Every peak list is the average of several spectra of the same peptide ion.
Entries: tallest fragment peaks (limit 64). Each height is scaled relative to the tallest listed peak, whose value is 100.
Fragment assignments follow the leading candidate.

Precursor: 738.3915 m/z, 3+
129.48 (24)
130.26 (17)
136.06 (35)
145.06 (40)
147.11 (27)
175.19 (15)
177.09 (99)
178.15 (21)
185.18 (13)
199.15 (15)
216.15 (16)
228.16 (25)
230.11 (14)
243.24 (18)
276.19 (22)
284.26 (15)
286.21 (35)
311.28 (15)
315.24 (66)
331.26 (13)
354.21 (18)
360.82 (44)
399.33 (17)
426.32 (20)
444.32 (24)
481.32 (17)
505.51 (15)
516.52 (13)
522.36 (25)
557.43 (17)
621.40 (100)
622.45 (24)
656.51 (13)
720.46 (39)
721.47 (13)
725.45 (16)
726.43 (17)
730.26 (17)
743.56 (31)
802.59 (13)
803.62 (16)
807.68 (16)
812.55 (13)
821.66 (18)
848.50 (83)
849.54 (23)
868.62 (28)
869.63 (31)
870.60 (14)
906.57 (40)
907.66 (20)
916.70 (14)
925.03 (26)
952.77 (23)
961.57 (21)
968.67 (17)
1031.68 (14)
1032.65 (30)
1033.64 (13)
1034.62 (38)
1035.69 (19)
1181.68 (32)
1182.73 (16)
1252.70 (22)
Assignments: 136.06 imm Y, 147.11 y1, 311.28 b6(2+), 315.24 y3, 354.21 b3, 360.82 b7(2+), 426.32 y4-H2O, 444.32 y4, 481.32 b9(2+), 522.36 b5, 557.43 y5, 621.40 b6, 622.45 b6 M+1, 656.51 y6, 720.46 b7, 721.47 b7 M+1, 725.45 y7-H2O, 726.43 y7-NH3, 743.56 y7, 848.50 b8, 849.54 b8 M+1, 906.57 y8, 907.66 y8 M+1, 961.57 b9, 1032.65 b10, 1033.64 b10 M+1, 1034.62 y9, 1035.69 y9 M+1, 1181.68 y10, 1182.73 y10 M+1, 1252.70 y11
Candidate: HTDPAVVQIAFQYSVIEPAK, high
Elemental formula: C102H157N25O30
Calculated mass: 2212.1528 Da
Bonds covered: 15 of 19
Stretches of unproven order: H1-D3, P4-A5, P18-A19

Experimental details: The specimen is from Zea mays. Which fragmentation method? HCD. Fragment masses are of low resolution, good to about 0.5 m/z.